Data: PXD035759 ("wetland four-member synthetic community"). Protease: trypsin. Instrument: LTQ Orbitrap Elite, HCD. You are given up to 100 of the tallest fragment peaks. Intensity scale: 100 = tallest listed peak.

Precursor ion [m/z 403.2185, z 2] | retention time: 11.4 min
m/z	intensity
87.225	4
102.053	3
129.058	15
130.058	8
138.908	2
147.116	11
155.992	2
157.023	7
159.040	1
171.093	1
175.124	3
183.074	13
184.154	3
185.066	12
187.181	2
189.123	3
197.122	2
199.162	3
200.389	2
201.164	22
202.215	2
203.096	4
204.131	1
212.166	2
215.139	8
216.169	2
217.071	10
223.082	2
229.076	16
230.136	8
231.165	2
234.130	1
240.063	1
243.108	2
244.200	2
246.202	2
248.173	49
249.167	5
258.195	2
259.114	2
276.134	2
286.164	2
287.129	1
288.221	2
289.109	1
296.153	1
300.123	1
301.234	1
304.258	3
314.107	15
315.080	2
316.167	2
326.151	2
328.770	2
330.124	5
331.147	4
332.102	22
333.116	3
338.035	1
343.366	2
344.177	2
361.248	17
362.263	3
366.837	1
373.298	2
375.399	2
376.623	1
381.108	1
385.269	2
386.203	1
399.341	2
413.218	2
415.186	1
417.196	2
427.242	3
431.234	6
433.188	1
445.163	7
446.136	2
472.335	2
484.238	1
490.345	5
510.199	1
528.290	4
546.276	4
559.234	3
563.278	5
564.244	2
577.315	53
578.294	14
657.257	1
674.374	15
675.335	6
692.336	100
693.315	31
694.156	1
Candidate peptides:
#1 IDSEITK (confidence 95%)
Modified residues: none
Elemental formula: C34H60N8O14
Monoisotopic mass: 804.4229 Da
Precursor mass error: -0.6 ppm
Explained intensity: 31%
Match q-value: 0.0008
Source protein: Anti-sigma F factor antagonist (Ccel_2286, B8I4W9)
Organism: Ruminiclostridium cellulolyticum
Residues the ladder does not order: S3-E4, I5-T6
Fragment ions: 692.336 (y6), 577.315 (y5), 361.248 (y3), 147.116 (y1), 675.335 (y6-17), 102.053 (imm(E)), 344.177 (internal EIT)